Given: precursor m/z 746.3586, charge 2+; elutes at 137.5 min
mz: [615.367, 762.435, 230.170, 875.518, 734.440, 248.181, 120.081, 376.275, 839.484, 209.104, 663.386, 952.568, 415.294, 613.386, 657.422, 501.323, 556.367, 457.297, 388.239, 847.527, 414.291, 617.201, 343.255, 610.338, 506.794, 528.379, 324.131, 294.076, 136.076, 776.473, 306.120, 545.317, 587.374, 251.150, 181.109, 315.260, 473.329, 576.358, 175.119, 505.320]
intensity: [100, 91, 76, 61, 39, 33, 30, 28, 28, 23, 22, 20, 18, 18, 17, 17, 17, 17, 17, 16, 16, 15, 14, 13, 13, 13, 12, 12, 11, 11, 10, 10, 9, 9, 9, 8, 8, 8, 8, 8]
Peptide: [+229.1629]-GTINFLHADC[+57.0215]D [almost certain, 99%]
Modifications: a TMT 6/10/11-plex tag on the N-terminus and carbamidomethylation on C10 | Formula: C61[13C]4H99N16[15N]O21S | Calculated monoisotopic mass: 1490.7027 Da | Precursor mass error: -0.0 ppm | Explained intensity: 62% | Bonds covered: 7 of 10 | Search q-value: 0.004 | Protein: Endoplasmic reticulum resident protein 44 (ERP44, Q9BS26)
Fragment assignments:
y2	294.076
y5	617.201
b2	388.239
b3	501.323
b4	615.367
b5	762.435
b6	875.518
b7²⁺	506.794
a3	473.329
a4	587.374
a5	734.440
a6	847.527
int(HA-CO)	181.109
int(HA)	209.104
int(LH)	251.150
int(HAD)	324.131
imm F	120.081
intact tag	230.170

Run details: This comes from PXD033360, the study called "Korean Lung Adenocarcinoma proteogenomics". The sample material stems from Homo sapiens. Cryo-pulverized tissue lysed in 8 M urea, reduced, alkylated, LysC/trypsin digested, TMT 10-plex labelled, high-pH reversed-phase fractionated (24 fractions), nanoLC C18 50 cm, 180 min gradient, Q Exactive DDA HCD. Sample details: material: lung tissue; clinical group: never-smoker lung adenocarcinoma without EGFR or ALK alteration; extract: tryptic peptides, high-pH reversed-phase fraction, global proteome; fraction: 10. The proteins had been digested by trypsin. Fragment spectra were generated by HCD and measured on Q Exactive.